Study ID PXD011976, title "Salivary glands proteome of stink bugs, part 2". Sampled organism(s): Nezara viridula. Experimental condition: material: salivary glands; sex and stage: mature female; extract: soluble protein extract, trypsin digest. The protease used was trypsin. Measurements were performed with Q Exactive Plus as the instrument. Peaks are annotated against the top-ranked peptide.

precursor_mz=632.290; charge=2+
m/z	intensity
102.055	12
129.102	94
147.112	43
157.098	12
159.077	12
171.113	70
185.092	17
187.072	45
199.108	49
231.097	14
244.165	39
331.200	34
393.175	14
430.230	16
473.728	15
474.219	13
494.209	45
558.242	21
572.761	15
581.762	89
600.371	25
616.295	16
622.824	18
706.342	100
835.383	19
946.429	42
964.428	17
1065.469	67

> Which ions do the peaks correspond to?
147.11	y1+
244.17	y2+
331.20	y3+
706.34	y6+
835.38	y7+
964.43	y8+
1065.47	y9+
581.76	y10++
199.11	b2+
558.24	b5+
129.10	y1-H2O+
572.76	y10-H2O++
171.11	a2+
157.10	int(SP-CO)
185.09	int(SP)
231.10	int(TE)
102.06	imm E

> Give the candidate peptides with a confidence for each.
* TPTEEPYDSPK - 99%

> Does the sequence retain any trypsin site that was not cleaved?
Zero missed sites.

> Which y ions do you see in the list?
y1, y2, y3, y6, y7, y8, y9 and y10.